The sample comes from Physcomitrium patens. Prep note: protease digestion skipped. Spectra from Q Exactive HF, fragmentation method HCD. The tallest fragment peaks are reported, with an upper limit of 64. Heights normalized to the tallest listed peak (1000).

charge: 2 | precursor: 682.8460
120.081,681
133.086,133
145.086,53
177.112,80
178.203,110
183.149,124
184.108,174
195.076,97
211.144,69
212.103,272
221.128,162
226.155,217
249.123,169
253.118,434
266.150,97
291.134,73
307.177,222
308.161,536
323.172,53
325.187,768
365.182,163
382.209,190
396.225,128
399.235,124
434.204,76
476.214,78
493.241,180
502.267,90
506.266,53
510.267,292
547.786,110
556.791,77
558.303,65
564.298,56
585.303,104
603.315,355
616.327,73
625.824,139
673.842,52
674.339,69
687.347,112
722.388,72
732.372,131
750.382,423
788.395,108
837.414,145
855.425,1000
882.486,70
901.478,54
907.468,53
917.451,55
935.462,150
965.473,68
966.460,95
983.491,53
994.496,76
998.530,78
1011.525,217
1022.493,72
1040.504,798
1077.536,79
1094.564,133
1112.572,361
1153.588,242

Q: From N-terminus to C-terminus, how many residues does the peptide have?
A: The peptide is 12 residues long.

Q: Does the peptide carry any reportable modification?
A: The answer is no.

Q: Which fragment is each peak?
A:
- 253.118: y2+
- 855.425: y7+
- 983.491: y8+
- 1040.504: y9+
- 1153.588: y10+
- 625.824: y11++
- 212.103: b2+
- 325.187: b3+
- 382.209: b4+
- 510.267: b5+
- 882.486: b8+
- 1011.525: b9+
- 506.266: b9++
- 1112.572: b10+
- 556.791: b10++
- 837.414: y7-H2O+
- 965.473: y8-H2O+
- 966.460: y8-NH3+
- 1022.493: y9-H2O+
- 195.076: b2-NH3+
- 307.177: b3-H2O+
- 308.161: b3-NH3+
- 365.182: b4-NH3+
- 493.241: b5-NH3+
- 994.496: b9-NH3+
- 1094.564: b10-H2O+
- 547.786: b10-H2O++
- 184.108: a2+
- 673.842: parent-H2O++
- 183.149: internal-PI-CO
- 211.144: internal-PI
- 221.128: internal-TF-CO
- 226.155: internal-PK
- 249.123: internal-TF
- 396.225: internal-PIGQ
- 502.267: internal-PKFE
- 603.315: internal-PKFET
- 750.382: internal-PKFETF
- 120.081: Imm-F
- 674.339: parent-H2O++ M+1

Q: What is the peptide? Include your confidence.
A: NPIGQPKFETFS, 0.99